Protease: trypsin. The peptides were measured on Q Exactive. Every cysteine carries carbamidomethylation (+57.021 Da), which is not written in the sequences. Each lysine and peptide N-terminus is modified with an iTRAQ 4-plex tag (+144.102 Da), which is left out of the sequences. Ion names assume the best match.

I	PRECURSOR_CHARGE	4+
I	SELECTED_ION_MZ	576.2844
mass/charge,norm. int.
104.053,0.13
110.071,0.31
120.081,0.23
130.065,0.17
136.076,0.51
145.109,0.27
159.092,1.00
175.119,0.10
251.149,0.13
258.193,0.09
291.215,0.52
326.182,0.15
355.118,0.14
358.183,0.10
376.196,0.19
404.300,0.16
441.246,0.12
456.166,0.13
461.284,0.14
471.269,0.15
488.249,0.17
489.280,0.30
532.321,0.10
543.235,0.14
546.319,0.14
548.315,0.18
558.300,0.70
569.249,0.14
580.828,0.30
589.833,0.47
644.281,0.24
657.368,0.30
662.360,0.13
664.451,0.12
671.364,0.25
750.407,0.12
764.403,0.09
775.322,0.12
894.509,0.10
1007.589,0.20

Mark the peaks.
104.053 imm. M, 110.071 imm. H, 136.076 imm. Y, 145.109 cleaved tag, 159.092 imm. W, 251.149 int. HL, 258.193 b1, 326.182 y3, 355.118 int. GCH, 441.246 b6++, 456.166 int. TGCH, 543.235 y5, 546.319 b8++, 580.828 b9-H2O++, 589.833 b9++, 644.281 y6, 662.360 b10-H2O++, 671.364 b10++, 764.403 b11++, 775.322 y7

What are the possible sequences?
LHCLGRPLSYWMTGCHLG
Posterior probability: 99%
Competing matches: none

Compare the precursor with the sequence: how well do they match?
Calculated m/z: 576.2846; error: -0.3 ppm.